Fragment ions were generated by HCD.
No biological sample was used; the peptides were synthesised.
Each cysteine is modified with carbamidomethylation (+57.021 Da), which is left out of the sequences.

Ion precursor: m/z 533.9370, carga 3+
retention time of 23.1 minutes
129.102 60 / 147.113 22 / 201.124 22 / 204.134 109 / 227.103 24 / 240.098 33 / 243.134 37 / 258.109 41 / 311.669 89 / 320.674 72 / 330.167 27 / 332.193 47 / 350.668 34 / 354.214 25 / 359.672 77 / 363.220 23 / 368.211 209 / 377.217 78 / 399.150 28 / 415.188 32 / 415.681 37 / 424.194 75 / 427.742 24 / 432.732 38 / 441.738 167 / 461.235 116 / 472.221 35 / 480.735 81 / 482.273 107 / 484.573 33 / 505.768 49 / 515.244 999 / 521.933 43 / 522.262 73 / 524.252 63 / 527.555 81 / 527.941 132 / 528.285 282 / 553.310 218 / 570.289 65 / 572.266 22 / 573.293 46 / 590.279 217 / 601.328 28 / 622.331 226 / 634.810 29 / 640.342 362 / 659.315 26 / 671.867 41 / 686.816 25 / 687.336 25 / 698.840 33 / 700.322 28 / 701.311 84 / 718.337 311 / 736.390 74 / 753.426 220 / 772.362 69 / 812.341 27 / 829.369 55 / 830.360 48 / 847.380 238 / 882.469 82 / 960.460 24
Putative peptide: REPVASLEQEEQGK, high, 99%
Elemental formula: C66H110N20O26 | Error: -0.5 ppm | Explained intensity: 82% | Precursor neutral mass: 1598.789 Da | Order not shown by the fragments: R1-V4
Peak labels:
129.102  y1-H2O
147.113  y1
201.124  int SL
204.134  y2
227.103  int EP
240.098  int EQ-H2O
243.134  int LE
258.109  int EQ
311.669  b6-H2O++
320.674  b6++
330.167  int SLE
332.193  y3
350.668  y6-H2O++
359.672  y6++
368.211  b7-H2O++
377.217  b7++
415.188  y7-H2O++
415.681  y7-NH3++
424.194  y7++
432.732  b8-H2O++
441.738  b8++
461.235  y4
472.221  y8-NH3++
480.735  y8++
482.273  b4
505.768  b9++
515.244  y9-H2O++
524.252  y9++
553.310  b5
570.289  b10++
572.266  y5-H2O
590.279  y5
622.331  b6-H2O
634.810  b11++
640.342  b6
698.840  b12++
700.322  y6-H2O
701.311  y6-NH3
718.337  y6
753.426  b7
829.369  y7-H2O
830.360  y7-NH3
847.380  y7
882.469  b8
960.460  y8